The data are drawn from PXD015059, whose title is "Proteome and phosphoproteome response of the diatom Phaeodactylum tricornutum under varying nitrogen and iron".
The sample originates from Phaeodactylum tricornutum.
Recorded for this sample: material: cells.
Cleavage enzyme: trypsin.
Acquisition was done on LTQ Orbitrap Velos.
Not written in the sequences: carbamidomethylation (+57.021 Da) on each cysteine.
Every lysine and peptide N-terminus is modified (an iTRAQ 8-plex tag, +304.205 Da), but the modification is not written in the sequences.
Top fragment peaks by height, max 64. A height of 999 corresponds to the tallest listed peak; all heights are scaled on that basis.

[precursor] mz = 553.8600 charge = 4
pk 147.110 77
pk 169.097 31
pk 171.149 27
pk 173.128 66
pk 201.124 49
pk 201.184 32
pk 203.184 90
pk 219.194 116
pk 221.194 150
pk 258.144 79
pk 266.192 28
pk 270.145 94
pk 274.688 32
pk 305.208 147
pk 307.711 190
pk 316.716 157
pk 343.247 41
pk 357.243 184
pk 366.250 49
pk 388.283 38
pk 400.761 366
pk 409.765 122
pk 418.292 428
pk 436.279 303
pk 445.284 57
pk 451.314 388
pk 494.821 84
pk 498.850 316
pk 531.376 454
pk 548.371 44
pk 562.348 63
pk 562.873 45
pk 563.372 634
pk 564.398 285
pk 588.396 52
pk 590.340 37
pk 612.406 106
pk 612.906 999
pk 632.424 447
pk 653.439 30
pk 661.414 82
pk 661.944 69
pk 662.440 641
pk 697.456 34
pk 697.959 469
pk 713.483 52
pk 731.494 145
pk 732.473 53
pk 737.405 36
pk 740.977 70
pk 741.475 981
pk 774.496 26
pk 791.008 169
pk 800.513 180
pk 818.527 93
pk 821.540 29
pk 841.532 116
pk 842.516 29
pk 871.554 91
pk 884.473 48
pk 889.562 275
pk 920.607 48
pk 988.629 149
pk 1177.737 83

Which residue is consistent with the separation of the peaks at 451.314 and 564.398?
The observed gap, 113.084, agrees with the residue mass of leucine or isoleucine (L/I), 113.084.

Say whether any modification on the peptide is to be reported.
None to report.

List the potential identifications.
{"LITVSAVVEKLK": "90%"}

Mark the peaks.
y1 451.314
y2 564.398
y3^2 498.850
y4^2 563.372
y5^2 612.906
y6^2 662.440
y7^2 697.959
y8^2 741.475
y9^2 791.008
y10^2 841.532
b1 418.292
b2 531.376
b3 632.424
b4 731.494
b5 818.527
b6 889.562
b7 988.629
y6-H2O^2 653.439
y8-H2O^2 732.473
b4-H2O 713.483
b5-H2O 800.513
b6-H2O 871.554
internal-TV-CO 173.128
internal-TV 201.124
internal-VSA 258.144
internal-EK 562.348
internal-VEK 661.414
internal-VEKL 774.496
tag ion 305.208

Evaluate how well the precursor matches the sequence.
Error in ppm: -10.2 (calculated m/z 553.8656).

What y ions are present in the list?
y1, y2, y3, y4, y5, y6, y7, y8, y9 and y10.